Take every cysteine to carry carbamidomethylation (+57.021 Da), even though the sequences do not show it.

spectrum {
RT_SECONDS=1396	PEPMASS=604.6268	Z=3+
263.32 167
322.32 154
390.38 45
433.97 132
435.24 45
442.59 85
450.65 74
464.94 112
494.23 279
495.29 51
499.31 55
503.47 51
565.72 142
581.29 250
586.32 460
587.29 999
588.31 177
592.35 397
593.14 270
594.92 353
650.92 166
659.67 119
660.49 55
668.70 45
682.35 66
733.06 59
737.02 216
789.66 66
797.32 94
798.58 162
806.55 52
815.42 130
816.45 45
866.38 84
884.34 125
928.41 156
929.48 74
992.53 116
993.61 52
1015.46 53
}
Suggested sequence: TELEKDIVSDTSGDFR
ID confidence: probable
Mass error: +0.0 ppm | Intensity explained: 37% | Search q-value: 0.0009 | Organism: Xenopus laevis | Order taken from the database: T1-V8, G13-D14, F15-R16
Explained peaks:
322.32	y2
442.59	y8^2+
464.94	b8^2+
494.23	y4
495.29	y4 13C
499.31	b9-H2O^2+
565.72	b10^2+
581.29	y5
650.92	b12-H2O^2+
659.67	b12^2+
682.35	y6
737.02	b14-H2O^2+
797.32	y7
866.38	y8-H2O
884.34	y8
928.41	b8
929.48	b8 13C
1015.46	b9

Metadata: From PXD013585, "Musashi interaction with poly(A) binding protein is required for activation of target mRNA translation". In terms of species, the sample is from Xenopus laevis. Sample details: material: oocytes; extract: glutathione pull-down, in-gel tryptic digest. The digestion used trypsin. The experiment used LTQ Orbitrap Velos as its mass spectrometer. Fragment masses are of low resolution, good to about 0.5 m/z.